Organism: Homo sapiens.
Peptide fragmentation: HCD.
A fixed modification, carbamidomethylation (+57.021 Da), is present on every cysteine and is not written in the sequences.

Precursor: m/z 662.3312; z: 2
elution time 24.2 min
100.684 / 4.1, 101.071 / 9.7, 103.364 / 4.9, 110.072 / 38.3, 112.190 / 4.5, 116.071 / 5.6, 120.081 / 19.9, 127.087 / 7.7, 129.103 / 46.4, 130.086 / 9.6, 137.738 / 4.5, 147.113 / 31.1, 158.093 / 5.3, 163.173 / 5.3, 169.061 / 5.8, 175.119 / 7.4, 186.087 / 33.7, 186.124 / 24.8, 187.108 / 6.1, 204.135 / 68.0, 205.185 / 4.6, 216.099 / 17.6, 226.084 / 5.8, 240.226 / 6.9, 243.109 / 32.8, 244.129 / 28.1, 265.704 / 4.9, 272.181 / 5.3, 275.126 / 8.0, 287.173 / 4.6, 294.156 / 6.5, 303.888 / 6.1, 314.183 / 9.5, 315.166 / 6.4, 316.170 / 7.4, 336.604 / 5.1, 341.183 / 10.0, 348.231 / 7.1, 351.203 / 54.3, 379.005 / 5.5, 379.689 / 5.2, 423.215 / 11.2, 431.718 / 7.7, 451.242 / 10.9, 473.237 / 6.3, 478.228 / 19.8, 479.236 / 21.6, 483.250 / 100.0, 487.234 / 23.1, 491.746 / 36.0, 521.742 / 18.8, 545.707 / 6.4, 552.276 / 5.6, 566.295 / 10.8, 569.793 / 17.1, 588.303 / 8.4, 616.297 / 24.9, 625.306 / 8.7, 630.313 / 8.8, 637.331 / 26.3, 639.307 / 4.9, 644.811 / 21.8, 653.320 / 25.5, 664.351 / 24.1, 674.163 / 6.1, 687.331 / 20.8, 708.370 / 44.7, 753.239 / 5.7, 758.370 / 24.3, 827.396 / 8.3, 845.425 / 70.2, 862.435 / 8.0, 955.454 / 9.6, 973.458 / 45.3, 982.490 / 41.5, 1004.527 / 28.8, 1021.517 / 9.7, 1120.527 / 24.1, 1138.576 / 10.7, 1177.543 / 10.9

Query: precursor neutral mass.
1322.648 Da, found by subtracting 1.00728 from the m/z and multiplying the difference by 2.

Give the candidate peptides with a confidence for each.
- GQGVHHAASQFGK (prob. 99%)

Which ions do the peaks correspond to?
y_1 147.113; y_2 204.135; y_3 351.203; y_5 566.295; y_6 637.331; y_7 708.370; y_8 845.425; y_8²⁺ 423.215; y_9 982.490; y_9²⁺ 491.746; y_11 1138.576; y_11²⁺ 569.793; b_2 186.087; b_3 243.109; b_5 479.236; b_6 616.297; b_7 687.331; b_8 758.370; b_8²⁺ 379.689; b_10 973.458; b_10²⁺ 487.234; b_11 1120.527; b_12 1177.543; y_1-H2O 129.103; y_1-NH3 130.086; y_2-H2O 186.124; y_2-NH3 187.108; y_12-NH3²⁺ 625.306; b_2-NH3 169.061; b_3-NH3 226.084; b_9-H2O 827.396; b_10-H2O 955.454; b_10-H2O²⁺ 478.228; a_2 158.093; a_5 451.242; a_6 588.303; precursor-H2O²⁺ 653.320; int SQ 216.099; int HH 275.126; int GVH 294.156; immonium Q 101.071; immonium H 110.072; immonium F 120.081

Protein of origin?
Suprabasin (SBSN, Q6UWP8), residues 351 to 363.